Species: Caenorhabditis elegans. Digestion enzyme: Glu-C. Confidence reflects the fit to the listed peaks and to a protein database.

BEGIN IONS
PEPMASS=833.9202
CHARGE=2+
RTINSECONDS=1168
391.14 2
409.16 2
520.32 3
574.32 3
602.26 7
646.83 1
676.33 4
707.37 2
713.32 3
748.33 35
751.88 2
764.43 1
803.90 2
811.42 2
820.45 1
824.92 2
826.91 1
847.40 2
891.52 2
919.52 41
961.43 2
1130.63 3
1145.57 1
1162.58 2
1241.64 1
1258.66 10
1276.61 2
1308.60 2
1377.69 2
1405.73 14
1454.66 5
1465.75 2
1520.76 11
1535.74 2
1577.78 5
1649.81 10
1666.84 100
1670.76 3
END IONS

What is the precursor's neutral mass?
Applying (m/z − 1.00728) × 2 yields 1665.826 Da.

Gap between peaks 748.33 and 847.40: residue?
A residue mass of 99.07, that of valine (V), matches the observed gap of 99.07.

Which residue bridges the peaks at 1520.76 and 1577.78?
Peak-to-peak difference 57.02; matches glycine (G), residue mass 57.02.

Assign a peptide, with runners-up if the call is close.
  VIGIHWGGVPNEFNGA, probability 0.99

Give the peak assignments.
748.33 y7; 847.40 y8; 961.43 y10; 1454.66 y14; 520.32 b5; 820.45 b8; 919.52 b9; 1130.63 b11; 1520.76 b14; 1577.78 b15; 1241.64 b12-18; 751.88 b14-18^2; 891.52 a9; 824.92 precursor-18^2; 1666.84 precursor; 602.26 int PNEFN

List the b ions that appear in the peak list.
b5, b8, b9, b11, b14 and b15.

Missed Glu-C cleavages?
1 skipped, after E12.